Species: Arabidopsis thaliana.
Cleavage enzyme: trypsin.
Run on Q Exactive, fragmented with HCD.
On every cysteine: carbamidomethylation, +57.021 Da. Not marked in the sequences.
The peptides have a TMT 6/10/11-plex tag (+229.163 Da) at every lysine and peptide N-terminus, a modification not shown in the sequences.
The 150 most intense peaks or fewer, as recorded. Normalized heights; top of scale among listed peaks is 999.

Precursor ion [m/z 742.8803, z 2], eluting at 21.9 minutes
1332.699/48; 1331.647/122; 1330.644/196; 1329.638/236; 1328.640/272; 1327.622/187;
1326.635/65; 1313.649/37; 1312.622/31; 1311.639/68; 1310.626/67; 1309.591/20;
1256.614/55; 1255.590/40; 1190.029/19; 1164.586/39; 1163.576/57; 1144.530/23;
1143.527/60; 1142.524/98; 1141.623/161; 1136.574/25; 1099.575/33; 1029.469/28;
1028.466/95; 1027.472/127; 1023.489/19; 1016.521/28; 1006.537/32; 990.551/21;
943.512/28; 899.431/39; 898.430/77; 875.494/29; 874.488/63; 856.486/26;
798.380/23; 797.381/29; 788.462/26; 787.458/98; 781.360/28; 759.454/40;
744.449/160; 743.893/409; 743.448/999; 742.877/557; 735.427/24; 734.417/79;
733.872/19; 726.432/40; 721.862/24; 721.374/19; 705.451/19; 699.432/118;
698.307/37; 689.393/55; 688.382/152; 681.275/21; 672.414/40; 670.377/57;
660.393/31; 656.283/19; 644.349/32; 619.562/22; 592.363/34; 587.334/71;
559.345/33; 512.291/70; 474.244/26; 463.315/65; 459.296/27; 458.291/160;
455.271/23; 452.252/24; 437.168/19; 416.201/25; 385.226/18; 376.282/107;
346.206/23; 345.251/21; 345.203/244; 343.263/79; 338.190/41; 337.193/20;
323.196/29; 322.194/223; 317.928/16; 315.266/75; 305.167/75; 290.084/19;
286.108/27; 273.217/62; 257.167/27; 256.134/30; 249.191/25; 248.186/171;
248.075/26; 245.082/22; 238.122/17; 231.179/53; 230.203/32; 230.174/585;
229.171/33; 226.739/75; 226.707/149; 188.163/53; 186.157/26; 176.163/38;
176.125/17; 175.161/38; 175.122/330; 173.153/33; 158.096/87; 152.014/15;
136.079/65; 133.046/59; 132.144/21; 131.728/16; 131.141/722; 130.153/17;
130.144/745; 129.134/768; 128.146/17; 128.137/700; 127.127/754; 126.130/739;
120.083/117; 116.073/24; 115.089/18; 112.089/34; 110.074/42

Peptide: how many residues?
It has 10 residues.

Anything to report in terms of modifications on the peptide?
None to report.

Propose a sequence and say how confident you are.
1. LDETVSCEFR [secure]

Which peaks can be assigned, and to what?
175.122 [y1] | 322.194 [y2] | 698.307 [y5] | 797.381 [y6] | 898.430 [y7] | 1027.472 [y8] | 343.263 [b1] | 458.291 [b2] | 587.334 [b3] | 688.382 [b4] | 787.458 [b5] | 874.488 [b6] | 1163.576 [b8] | 1310.626 [b9] | 158.096 [y1-NH3] | 305.167 [y2-NH3] | 681.275 [y5-NH3] | 670.377 [b4-H2O] | 856.486 [b6-H2O] | 1016.521 [b7-H2O] | 315.266 [a1] | 559.345 [a3] | 660.393 [a4] | 759.454 [a5] | 733.872 [prec-H2O^2+] | 742.877 [prec^2+] | 112.089 [immonium R-NH3] | 120.083 [immonium F] | 133.046 [immonium C(cam)] | 230.174 [whole tag] | 126.130 [reporter] | 127.127 [reporter] | 128.137 [reporter] | 129.134 [reporter] | 130.144 [reporter] | 131.141 [reporter] | 132.144 [reporter isotope] | 176.125 [y1 isotope] | 231.179 [whole tag isotope] | 323.196 [y2 isotope] | 459.296 [b2 isotope] | 689.393 [b4 isotope] | 788.462 [b5 isotope] | 798.380 [y6 isotope] | 875.494 [b6 isotope] | 899.431 [y7 isotope] | 1028.466 [y8 isotope] | 1029.469 [y8 2nd isotope] | 1164.586 [b8 isotope] | 1311.639 [b9 isotope] | 1312.622 [b9 2nd isotope]

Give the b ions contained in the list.
b1, b2, b3, b4, b5, b6, b8 and b9.

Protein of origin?
UDP-glycosyltransferase 72B1 (UGT72B1, Q9M156), residues 154 to 163 (other genes whose proteins hold it: 7).

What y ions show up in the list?
y1, y2, y5, y6, y7 and y8.